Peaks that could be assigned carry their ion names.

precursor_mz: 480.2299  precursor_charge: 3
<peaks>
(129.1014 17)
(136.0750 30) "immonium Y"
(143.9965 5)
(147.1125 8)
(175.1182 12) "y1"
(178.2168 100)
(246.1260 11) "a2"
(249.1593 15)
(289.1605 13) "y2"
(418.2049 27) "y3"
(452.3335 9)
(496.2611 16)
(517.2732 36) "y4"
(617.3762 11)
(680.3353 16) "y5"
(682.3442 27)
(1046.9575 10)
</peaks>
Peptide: C(cam)LK(gg)NEYVENR, probability 99%
Modifications: carbamidomethylation on C1 and a diglycine remnant of ubiquitin on K3; Formula: C59H95N19O21S; Intensity explained: 40%; Protein match: COX assembly mitochondrial protein 2 homolog (CMC2, Q9NRP2); Position in protein: 47-56; Taxon: Homo sapiens; Measured neutral mass: 1437.668 Da

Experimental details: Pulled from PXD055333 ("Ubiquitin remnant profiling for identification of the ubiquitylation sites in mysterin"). Sample organism: Homo sapiens. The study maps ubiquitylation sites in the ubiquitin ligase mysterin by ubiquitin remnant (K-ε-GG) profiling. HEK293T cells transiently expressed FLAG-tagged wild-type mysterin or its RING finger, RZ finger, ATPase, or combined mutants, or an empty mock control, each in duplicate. Experimental condition: strain: HEK293T; material: cells; genotype: mysterin RING finger mutant (H4014N) overexpression; extract: K-ε-GG ubiquitin remnant peptide enrichment. The peptides result from digestion with trypsin. Instrument: Orbitrap Fusion Lumos; fragmentation: HCD.